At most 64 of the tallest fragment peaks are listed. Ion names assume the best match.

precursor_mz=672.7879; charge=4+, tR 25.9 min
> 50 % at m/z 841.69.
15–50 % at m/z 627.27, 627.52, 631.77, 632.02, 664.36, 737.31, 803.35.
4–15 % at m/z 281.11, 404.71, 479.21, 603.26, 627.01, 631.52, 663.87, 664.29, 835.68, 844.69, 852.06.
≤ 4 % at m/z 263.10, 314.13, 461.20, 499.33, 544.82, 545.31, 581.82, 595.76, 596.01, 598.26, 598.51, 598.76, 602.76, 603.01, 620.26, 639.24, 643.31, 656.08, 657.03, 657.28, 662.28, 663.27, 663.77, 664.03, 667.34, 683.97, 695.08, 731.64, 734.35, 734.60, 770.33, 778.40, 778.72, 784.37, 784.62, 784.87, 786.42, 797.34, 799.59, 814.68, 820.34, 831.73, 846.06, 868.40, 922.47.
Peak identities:
ion	m/z
y(2) +DF	281.11
y(4) +PT	479.21
y(5) +C(+57.02)	639.24
y(20)³⁺	820.34
b(18)³⁺	683.97
b(19)³⁺ +C(+57.02)	737.31
b(21)³⁺ +PT	803.35
b(22)³⁺ +D	841.69
y(2)-H2O	263.10
y(4)-H2O	461.20
PTD internal	314.13
ID: ASAPRTEDC(+57.02)VGC(+57.02)KRC(+57.02)ETAC(+57.02)PTDF (60%)

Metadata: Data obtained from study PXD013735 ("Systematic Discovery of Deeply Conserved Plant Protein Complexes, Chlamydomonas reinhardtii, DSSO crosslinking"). Species sampled: Chlamydomonas reinhardtii. Recorded for this sample: run type: fraction series; strain: UTEX 90; material: whole-cell native extract; treatment: DSSO crosslinking (0.5 mM, 1 hour); extract: size exclusion chromatography fraction of native extract; fraction: SEC fraction 14. Protease used: chymotrypsin. Instrument = Orbitrap Fusion Lumos; fragmentation = CID.